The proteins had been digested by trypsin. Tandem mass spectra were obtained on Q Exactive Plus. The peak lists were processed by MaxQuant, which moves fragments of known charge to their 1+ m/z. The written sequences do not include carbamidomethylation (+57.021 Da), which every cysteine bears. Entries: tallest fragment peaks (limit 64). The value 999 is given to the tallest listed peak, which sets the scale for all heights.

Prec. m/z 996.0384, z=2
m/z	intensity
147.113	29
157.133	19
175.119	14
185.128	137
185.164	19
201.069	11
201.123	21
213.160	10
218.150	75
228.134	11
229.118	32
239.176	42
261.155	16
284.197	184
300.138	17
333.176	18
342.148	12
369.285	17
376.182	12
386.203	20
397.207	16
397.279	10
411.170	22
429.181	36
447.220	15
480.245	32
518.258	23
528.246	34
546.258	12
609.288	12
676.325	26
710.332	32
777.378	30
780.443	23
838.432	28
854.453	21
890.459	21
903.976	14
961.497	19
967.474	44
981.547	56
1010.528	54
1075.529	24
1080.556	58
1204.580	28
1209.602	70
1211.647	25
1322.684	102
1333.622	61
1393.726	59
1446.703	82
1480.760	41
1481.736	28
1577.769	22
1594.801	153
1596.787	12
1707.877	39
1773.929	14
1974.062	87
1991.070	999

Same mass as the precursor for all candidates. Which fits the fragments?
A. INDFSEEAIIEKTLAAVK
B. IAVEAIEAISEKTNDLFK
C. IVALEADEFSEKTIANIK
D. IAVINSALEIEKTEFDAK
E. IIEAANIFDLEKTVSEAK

D
Ion types: b and y; matched: 2 for A, 6 for B, 9 for C, 21 for D and 3 for E.

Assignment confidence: 0.99
Peak assignments: 147.11: y(1) +K; 218.15: y(2) +A; 333.18: y(3) +D; 480.25: y(4) +F; 609.29: y(5) +E; 710.33: y(6) +T; 838.43: y(7) +K; 967.47: y(8) +E; 1080.56: y(9) +I; 1209.60: y(10) +E; 1322.68: y(11) +L; 1393.73: y(12) +A; 1480.76: y(13) +S; 1594.80: y(14) +N; 1707.88: y(15) +I; 854.45: y(15)(2+); 903.98: y(16)(2+) +V; 185.13: b(2) +IA; 284.20: b(3) +V; 397.28: b(4) +I; 1773.93: b(16); 201.12: y(2)-NH3; 1577.77: y(14)-NH3; 157.13: a(2); 369.29: a(4); 1991.07: p; 386.20: internal-INSA